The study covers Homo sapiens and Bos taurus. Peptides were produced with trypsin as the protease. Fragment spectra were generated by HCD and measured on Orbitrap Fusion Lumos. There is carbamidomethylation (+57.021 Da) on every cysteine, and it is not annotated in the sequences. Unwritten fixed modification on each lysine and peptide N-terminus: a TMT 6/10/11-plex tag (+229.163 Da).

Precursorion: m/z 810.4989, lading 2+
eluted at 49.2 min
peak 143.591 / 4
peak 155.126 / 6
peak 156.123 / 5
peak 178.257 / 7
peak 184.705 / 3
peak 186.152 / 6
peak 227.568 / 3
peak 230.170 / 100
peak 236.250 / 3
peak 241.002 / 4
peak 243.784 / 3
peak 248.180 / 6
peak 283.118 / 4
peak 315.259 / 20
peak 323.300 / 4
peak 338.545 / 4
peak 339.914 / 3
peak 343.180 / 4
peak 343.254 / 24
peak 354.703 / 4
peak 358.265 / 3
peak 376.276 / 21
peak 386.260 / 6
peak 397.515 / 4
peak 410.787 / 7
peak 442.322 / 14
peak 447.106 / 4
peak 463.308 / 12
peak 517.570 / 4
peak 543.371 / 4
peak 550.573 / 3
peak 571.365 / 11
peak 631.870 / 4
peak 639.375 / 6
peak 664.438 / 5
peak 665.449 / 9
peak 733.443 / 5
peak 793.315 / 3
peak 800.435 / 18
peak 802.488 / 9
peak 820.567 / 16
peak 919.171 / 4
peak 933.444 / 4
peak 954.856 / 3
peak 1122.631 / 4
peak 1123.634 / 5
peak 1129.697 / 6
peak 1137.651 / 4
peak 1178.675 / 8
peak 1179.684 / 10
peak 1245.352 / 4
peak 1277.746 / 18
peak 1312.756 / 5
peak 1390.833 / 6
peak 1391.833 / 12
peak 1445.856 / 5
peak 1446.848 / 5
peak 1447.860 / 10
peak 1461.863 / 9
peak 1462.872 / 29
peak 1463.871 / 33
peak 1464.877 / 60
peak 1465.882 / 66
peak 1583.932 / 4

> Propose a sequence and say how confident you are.
IVENDKSK, 99%

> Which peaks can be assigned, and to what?
m/z 376.28: y1 +K
m/z 463.31: y2 +S
m/z 820.57: y3 +K
m/z 1178.68: y6 +END
m/z 1277.75: y7 +V
m/z 639.38: y7(2+)
m/z 343.25: b1 +I
m/z 442.32: b2 +V
m/z 571.37: b3 +E
m/z 800.44: b5 +ND
m/z 358.27: y1-18
m/z 315.26: a1
m/z 543.37: a3
m/z 230.17: whole tag
m/z 1179.68: y6+i

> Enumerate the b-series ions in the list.
b1, b2, b3 and b5.

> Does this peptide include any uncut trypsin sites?
Cleavage did not occur after K6; the total is 1.